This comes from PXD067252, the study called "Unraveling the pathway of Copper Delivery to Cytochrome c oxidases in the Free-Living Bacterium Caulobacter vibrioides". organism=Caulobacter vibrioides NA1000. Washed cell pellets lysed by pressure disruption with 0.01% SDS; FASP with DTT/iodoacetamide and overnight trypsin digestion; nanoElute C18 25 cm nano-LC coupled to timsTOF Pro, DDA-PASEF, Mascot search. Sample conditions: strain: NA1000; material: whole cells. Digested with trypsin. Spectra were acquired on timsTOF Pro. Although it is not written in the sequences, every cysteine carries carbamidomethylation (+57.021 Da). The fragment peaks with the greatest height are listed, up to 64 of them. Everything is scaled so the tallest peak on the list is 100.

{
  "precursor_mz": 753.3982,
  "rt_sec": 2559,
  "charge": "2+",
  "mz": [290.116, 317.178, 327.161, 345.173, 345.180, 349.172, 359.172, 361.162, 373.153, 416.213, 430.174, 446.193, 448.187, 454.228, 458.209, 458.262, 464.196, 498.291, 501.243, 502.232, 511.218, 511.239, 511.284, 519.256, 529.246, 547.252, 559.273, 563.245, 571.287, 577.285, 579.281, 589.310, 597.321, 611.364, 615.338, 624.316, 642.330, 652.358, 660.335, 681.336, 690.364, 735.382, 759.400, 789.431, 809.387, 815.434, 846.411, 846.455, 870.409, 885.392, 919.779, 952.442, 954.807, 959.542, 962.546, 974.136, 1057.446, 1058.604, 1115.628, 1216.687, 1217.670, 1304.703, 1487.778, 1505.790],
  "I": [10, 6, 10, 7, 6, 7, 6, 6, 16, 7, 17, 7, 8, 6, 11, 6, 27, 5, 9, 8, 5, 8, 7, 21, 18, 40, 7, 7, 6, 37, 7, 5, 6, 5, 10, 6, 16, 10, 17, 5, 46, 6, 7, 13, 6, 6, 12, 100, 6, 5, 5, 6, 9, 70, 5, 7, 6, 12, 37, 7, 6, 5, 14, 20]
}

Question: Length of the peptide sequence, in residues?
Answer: 15 amino acid residues.

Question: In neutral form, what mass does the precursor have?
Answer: Neutral mass: 1504.782 Da; formula: (m/z − 1.00728) × 2.

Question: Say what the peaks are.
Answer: [(349.172, "y3"), (464.196, "y4"), (577.285, "y5"), (690.364, "y6"), (789.431, "y7"), (846.455, "y8"), (959.542, "y9"), (1058.604, "y10"), (1115.628, "y11"), (1216.687, "y12"), (652.358, "y13 2+"), (290.116, "b3"), (448.187, "b5"), (547.252, "b6"), (660.335, "b7"), (446.193, "y4-H2O"), (559.273, "y5-H2O"), (373.153, "b4-H2O"), (430.174, "b5-H2O"), (529.246, "b6-H2O"), (642.330, "b7-H2O"), (519.256, "a6"), (1505.790, "parent"), (345.173, "int. STGV")]

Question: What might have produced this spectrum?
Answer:
1) MASTGVIGVILDDSK: 0.99

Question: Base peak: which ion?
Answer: The m/z 846.455 peak is y8, meaning the last 8 residues (GVILDDSK), charge 1+.

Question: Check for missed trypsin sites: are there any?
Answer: None.